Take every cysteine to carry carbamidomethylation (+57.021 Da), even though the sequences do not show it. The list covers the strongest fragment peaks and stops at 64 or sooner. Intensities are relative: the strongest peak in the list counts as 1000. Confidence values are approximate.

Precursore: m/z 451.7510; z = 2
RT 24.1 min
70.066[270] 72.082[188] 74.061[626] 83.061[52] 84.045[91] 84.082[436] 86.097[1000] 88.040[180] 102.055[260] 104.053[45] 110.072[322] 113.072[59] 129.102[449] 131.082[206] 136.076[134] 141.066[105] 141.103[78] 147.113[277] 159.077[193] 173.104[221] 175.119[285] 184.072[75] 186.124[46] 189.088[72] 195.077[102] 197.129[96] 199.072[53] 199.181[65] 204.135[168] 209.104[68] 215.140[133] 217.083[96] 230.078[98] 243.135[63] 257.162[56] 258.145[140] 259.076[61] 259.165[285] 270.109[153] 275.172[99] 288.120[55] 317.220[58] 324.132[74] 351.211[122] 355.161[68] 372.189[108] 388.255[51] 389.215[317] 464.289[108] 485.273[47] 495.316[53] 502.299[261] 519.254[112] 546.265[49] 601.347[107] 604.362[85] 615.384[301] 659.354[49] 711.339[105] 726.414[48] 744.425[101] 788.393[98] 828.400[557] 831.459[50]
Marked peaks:
147.11 → y1 +K
275.17 → y2 +Q
389.22 → y3 +N
502.30 → y4 +L
615.38 → y5 +L
744.43 → y6 +E
831.46 → y7 +S
159.08 → b2 +AS
288.12 → b3 +E
129.10 → y1-H2O
257.16 → y2-H2O
258.15 → y2-NH3
372.19 → y3-NH3
485.27 → y4-NH3
726.41 → y6-H2O
141.07 → b2-H2O
270.11 → b3-H2O
131.08 → a2
84.05 → imm. E-H2O
84.08 → imm. K-NH3
86.10 → imm. L/I
102.06 → imm. E
Peptide: ASELLNQK
Match confidence: 0.99
Molecular formula: C38H67N11O14
Calculated monoisotopic mass: 901.4869 Da
Error: +0.6 ppm
Intensity explained: 46%
Backbone bonds with an ion: 7 of 7
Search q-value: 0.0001
From protein: DNA polymerase III subunit gamma/tau (dnaX, A0A0B7GUA2)
Observed mass: 901.487 Da

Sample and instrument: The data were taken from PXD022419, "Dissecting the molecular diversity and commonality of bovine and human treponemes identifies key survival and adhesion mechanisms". Sample details: organism: Treponema phagedenis; material: cell pellet. Cleaved with trypsin. MS used: Q Exactive.